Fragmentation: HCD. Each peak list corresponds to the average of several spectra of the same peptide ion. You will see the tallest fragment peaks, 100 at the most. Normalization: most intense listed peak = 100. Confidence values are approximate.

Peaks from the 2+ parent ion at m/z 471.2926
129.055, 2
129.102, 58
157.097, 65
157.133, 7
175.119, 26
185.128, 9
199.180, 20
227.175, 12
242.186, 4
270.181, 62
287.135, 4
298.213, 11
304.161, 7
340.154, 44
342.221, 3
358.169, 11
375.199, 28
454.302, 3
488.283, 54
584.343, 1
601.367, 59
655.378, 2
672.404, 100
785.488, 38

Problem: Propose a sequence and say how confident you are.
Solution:
1) (carb)-LLALLAER - near certain

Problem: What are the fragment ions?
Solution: a1 at 129.102 | b1 at 157.097 | internal LA-CO at 157.133 | y1 at 175.119 | internal LA at 185.128 | internal LL-CO at 199.180 | internal LL at 227.175 | a2 at 242.186 | b2 at 270.181 | y2-NH3 at 287.135 | internal LAL at 298.213 | y2 at 304.161 | y3-NH3 at 358.169 | y3 at 375.199 | b4 at 454.302 | y4 at 488.283 | y5-NH3 at 584.343 | y5 at 601.367 | y6-NH3 at 655.378 | y6 at 672.404 | y7 at 785.488

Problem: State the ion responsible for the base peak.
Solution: That's y6 at m/z 672.404, in other words the last 6 residues (ALLAER), charge 1+.

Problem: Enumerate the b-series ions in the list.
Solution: b1, b2 and b4.